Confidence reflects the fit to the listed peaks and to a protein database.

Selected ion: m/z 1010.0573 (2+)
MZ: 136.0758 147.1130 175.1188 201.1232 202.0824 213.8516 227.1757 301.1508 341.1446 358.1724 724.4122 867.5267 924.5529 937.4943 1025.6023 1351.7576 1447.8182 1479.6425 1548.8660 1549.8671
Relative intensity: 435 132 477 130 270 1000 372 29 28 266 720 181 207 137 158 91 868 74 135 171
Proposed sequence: SNVGITPPDITGPGPLGLVSK
Confidence: high
Modified residues: none; Molecular formula: C90H151N23O29; Monoisotopic mass: 2018.1048 Da; Error: -2.4 ppm; Backbone bonds with an ion: 9 of 20; Observed mass: 2018.100 Da
Ions assigned: {"y1": 147.1130, "b2": 202.0824, "b3": 301.1508, "b4-NH3": 341.1446, "b4": 358.1724, "y15++": 724.4122, "y9": 867.5267, "y10": 924.5529, "y11": 1025.6023, "y15": 1447.8182, "y16": 1548.8660, "y16 isotope": 1549.8671}

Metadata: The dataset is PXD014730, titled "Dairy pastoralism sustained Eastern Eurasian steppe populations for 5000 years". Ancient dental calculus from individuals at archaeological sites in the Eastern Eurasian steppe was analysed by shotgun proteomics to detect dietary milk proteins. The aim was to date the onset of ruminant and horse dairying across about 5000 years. Conditions of this sample: organism: Homo sapiens (ancient); material: dental calculus; extract: demineralized, SP3 protein extraction. Digested with trypsin. Instrument used: Q Exactive.